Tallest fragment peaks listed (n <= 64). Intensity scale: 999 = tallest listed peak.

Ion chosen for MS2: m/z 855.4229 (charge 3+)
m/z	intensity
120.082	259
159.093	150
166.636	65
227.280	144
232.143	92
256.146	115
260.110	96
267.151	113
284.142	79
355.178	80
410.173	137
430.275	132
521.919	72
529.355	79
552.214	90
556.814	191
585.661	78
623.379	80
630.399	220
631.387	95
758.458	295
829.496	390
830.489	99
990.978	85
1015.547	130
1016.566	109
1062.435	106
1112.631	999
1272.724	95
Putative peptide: FFDYGSFSEIMQPWAQTVVVGR
P(correct): 0.90
Modified residues: none
Elemental formula: C120H170N28O33S
Precursor error: +10.2 ppm
Bonds covered: 8 of 21
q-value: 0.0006
Protein's organism: Homo sapiens
Cleavage: one end was not made by the enzyme
Residues the ladder does not order: F1-D3, Y4-Q12, P13-W14, G21-R22
Ions assigned:
y2 232.14
y4 430.28
y5 529.36
y6 630.40
y7 758.46
y8 829.50
y10 1112.63
y10++ 556.81
b3 410.17
b9-H2O 1062.44
a2 267.15
int. PW-CO 256.15
int. MQ 260.11
int. PW 284.14
int. PWA 355.18
immonium F 120.08
immonium W 159.09

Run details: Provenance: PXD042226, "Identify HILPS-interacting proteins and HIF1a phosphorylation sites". The sample is from Homo sapiens. The sample: material: RNA pull-down eluate; treatment: bait: biotinylated antisense HILPS RNA (control). Digest: trypsin. Instrument = Q Exactive; fragmentation = HCD.